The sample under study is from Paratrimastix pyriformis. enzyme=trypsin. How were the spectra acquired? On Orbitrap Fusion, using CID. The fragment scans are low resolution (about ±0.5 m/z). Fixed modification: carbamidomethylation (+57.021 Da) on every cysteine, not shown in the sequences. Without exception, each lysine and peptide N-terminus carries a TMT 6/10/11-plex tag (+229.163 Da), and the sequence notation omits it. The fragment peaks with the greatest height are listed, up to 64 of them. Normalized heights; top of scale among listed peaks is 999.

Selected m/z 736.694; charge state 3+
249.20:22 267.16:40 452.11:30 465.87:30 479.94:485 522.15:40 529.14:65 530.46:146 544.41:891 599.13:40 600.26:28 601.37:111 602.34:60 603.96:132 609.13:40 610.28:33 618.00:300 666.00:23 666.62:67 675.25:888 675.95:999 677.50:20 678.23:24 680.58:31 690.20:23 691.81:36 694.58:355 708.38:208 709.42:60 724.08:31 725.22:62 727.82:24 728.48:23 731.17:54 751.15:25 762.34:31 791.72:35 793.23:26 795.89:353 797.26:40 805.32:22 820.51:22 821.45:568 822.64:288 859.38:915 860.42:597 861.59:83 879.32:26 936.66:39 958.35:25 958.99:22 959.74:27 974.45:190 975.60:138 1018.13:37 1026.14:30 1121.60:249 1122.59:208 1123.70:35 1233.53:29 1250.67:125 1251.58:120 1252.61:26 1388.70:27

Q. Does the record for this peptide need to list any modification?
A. Negative.

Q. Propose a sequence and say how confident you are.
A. YESVIHEFDPYFNYR
Chance of being right: 99%
Other candidates: nothing close

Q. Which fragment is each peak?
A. {"859.38": "y6", "544.41": "b7 2+", "675.25": "b9 2+", "860.42": "y6 M+1", "821.45": "b5", "479.94": "b6 2+", "694.58": "y10 2+", "618.00": "b8 2+", "822.64": "b5 M+1", "1121.60": "y8", "1122.59": "y8 M+1", "708.38": "b4", "974.45": "y7", "975.60": "y7 M+1", "1250.67": "y9", "1251.58": "y9 M+1", "709.42": "b4 M+1", "522.15": "b2", "724.08": "b10 2+", "762.34": "y5", "452.11": "y3", "1233.53": "y9-NH3", "805.32": "b11 2+"}

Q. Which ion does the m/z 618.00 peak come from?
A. m/z 618.00 is b8 2+: the first 8 residues (YESVIHEF), charge 2+.

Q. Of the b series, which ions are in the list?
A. b2, b4, b5, b6, b7, b8, b9, b10 and b11.

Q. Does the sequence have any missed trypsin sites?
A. There are none.

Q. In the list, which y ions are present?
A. y3, y5, y6, y7, y8, y9 and y10.